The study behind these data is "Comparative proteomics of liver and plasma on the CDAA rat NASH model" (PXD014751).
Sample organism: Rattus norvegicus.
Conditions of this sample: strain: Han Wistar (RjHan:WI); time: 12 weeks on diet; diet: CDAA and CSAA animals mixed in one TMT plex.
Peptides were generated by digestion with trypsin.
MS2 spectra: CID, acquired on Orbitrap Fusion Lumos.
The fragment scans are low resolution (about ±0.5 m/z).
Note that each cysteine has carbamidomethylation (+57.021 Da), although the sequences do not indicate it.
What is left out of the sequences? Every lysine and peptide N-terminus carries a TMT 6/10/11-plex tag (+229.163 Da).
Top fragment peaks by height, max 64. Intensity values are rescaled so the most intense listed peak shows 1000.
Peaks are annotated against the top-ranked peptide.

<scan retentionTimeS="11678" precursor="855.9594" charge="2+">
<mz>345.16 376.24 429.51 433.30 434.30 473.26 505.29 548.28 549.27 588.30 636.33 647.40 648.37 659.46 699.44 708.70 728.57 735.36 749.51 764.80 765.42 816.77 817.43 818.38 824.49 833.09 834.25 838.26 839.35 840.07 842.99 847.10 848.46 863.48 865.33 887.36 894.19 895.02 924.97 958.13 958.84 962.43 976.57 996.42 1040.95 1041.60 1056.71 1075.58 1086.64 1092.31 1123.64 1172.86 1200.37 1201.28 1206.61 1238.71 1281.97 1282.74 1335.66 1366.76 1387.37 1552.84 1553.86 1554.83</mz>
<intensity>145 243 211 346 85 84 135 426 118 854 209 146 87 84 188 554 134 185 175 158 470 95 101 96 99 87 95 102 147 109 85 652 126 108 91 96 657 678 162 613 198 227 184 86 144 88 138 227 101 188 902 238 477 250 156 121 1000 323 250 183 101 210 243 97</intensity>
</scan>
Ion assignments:
b(1)	345.16
y(1)	376.24
b(2)	473.26
y(2)	505.29
b(3)	588.30
y(3)	636.33
b(4)	735.36
y(4)	749.51
p-H2O^2	847.10
b(5)	848.46
y(5)	863.48
b(6)	962.43
y(6)	976.57
b(7)	1075.58
y(7)	1123.64
b(8)	1206.61
y(8)	1238.71
b(9)	1335.66
y(9)	1366.76
ID: DQDFLNLMEK - 99%
Formula: C70[13C]8H125N15[15N]2O23S
Precursor mass error: -1.3 ppm
Explained intensity: 34%
Bond coverage: 9 of 9
Order taken from the database: none